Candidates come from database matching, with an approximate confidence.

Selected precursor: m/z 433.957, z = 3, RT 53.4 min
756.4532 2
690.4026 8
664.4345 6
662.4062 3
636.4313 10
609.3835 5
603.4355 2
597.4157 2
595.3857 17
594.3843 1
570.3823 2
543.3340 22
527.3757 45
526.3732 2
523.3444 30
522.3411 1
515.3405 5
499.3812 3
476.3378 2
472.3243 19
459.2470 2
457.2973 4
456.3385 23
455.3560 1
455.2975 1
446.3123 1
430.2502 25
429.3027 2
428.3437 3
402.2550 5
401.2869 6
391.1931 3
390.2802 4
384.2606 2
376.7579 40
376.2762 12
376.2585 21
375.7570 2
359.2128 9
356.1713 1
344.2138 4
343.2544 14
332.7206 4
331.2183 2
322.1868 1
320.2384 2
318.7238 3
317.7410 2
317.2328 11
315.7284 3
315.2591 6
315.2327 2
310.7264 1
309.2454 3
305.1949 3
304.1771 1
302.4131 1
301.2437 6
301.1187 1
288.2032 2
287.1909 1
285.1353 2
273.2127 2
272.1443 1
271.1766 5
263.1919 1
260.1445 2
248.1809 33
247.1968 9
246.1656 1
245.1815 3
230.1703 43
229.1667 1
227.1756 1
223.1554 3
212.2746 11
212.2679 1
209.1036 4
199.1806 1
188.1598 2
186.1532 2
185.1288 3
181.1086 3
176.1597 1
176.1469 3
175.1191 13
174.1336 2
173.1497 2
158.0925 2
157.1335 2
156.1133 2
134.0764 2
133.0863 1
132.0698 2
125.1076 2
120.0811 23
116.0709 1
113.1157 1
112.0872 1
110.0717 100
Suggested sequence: (tmt)-LIAHIFK(tmt)
Chance of being right: 99%
Calculated mass: 1298.8480 Da
Matched intensity: 45%
Bond coverage: 6 of 6
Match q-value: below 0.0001
Residues whose order the peaks leave open: none
Identified fragments:
mz,ion
376.2762,y1+
523.3444,y2+
636.4313,y3+
343.2544,b1+
456.3385,b2+
527.3757,b3+
664.4345,b4+
332.7206,b4++
315.2591,a1+
428.3437,a2+
499.3812,a3+
322.1868,int. IAH
110.0717,H immonium
120.0811,F immonium
230.1703,cleaved tag
Probable co-eluting peptide: (tmt)-EAIFHALIR (3+), giving y1+ 175.1191, y2+ 288.2032, y3+ 401.2869, b2+ 430.2502, y4+ 472.3243, b3+ 543.3340, y5+ 609.3835, b4+ 690.4026, y6+ 756.4532

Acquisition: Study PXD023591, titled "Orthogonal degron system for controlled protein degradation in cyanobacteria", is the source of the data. The sample under study is from Synechococcus elongatus PCC 7942 = FACHB-805. The study installs and optimizes an orthogonal degron system for inducible, controlled protein degradation in the cyanobacterium Synechococcus elongatus PCC 7942. Proteome-wide effects were assessed by TMT-labelled quantitative proteomics comparing uninduced cultures with cultures induced for 2 h and 4 h, three replicates each, all multiplexed in one run. Experimental condition: strain: PCC 7942; method: TMT labelling, nanoLC-MS/MS Q Exactive HF-X, HCD DDA; mixed conditions: uninduced, 2 h induced, 4 h induced degron system (3 replicates each). Proteins were subjected to digestion with trypsin.